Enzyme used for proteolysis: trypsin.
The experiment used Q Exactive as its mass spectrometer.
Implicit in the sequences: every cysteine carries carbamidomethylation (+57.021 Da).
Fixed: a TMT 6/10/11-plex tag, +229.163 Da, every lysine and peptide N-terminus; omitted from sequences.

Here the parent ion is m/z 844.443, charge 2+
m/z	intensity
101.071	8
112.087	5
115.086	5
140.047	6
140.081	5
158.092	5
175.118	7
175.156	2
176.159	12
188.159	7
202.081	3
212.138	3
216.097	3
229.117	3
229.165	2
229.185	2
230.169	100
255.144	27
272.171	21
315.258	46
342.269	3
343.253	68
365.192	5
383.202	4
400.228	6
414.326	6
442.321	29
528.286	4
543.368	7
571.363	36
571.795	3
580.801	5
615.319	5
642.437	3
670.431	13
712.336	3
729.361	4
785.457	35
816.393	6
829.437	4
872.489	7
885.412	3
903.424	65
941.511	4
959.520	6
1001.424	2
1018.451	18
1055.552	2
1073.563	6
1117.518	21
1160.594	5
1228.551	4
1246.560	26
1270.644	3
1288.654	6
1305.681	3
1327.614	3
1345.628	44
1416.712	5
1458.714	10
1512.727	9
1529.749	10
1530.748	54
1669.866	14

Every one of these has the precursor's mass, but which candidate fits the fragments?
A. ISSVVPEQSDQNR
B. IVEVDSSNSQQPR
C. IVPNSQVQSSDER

B = IVEVDSSNSQQPR. The b and y ions that match come to 3 for A, 23 for B and 5 for C.

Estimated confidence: very strong, 99%
Annotated peaks: whole tag = 230.17; b1 = 343.25; y8 = 903.42; a1 = 315.26; y12 = 1345.63; b3 = 571.36; b5 = 785.46; b2 = 442.32; y2-NH3 = 255.14; y11 = 1246.56; y10 = 1117.52; y2 = 272.17; y9 = 1018.45; b4 = 670.43; imm Q = 101.07; y1 = 175.12; b6 = 872.49; a3 = 543.37; b7 = 959.52; b10 = 1288.65; b8 = 1073.56; a2 = 414.33; y3 = 400.23; y7 = 816.39; b11 = 1416.71; imm R-NH3 = 112.09; y5 = 615.32; b9 = 1160.59; y1-NH3 = 158.09; y4 = 528.29; y11-H2O = 1228.55; y3-NH3 = 383.20; y6 = 729.36; b7-H2O = 941.51; internal SQ = 216.10; internal SN = 202.08; y6-NH3 = 712.34; b10-H2O = 1270.64; internal VE = 229.12; y8-H2O = 885.41; a4 = 642.44; y12-H2O = 1327.61; y9-NH3 = 1001.42; b8-H2O = 1055.55